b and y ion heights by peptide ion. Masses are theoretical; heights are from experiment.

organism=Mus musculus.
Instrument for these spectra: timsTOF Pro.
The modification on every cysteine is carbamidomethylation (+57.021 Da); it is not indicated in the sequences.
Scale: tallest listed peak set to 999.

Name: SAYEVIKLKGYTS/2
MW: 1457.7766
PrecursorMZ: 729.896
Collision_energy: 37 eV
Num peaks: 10
322.140 638 b3
451.182 606 b4
550.251 808 b5
555.277 648 y5
668.361 999 y6
796.456 617 y7
904.514 361 b8
909.540 468 y8
1008.609 436 y9
1032.609 648 b9

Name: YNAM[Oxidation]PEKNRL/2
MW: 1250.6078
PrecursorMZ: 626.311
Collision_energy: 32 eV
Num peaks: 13
349.151 251 b3
402.246 113 y3
496.186 364 b4
530.341 155 y4
593.239 78 b5
659.383 129 y5
722.281 82 b6
756.436 999 y6
850.376 100 b7
903.472 71 y7
964.419 49 b8
974.509 240 y8
1088.552 131 y9

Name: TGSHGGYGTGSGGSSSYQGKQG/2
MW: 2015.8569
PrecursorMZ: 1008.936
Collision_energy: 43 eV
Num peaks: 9
332.193 816 y3
389.214 999 y4
497.210 932 b6
660.274 766 b7
680.336 949 y6
767.368 333 y7
818.343 599 b9
854.400 150 y8
962.396 833 b11